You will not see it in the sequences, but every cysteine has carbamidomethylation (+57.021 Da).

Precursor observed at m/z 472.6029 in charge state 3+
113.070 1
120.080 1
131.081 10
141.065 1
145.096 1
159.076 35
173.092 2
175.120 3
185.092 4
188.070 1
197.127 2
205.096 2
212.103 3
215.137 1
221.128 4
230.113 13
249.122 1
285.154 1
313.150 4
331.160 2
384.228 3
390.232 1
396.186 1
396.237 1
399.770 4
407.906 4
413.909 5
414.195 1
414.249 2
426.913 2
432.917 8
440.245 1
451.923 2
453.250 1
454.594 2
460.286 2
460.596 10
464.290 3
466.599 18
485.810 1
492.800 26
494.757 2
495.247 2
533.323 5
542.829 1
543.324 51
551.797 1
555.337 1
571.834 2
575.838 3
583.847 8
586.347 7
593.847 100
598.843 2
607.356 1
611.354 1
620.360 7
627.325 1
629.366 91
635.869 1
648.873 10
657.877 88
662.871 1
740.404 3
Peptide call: TGATTGELLQRLR
Chance of being right: 99%
Molecular formula: C59H106N20O20 | Precursor mass error: -1.7 ppm | Observed mass: 1414.787 Da
Identified fragments:
175.120  y1
399.770  y6^2+
464.290  y7^2+
492.800  y8^2+
543.324  y9^2+
593.847  y10^2+
396.237  y10^3+
629.366  y11^2+
657.877  y12^2+
159.076  b2
230.113  b3
331.160  b4
555.337  y4-NH3
620.360  y11-H2O^2+
648.873  y12-H2O^2+
141.065  b2-H2O
212.103  b3-H2O
313.150  b4-H2O
414.195  b5-H2O
131.081  a2
466.599  prec-H2O^3+
145.096  internal AT-CO
173.092  internal AT

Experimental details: The sample: run type: standard. Fragmented by HCD. These are synthetic peptides, not a digest.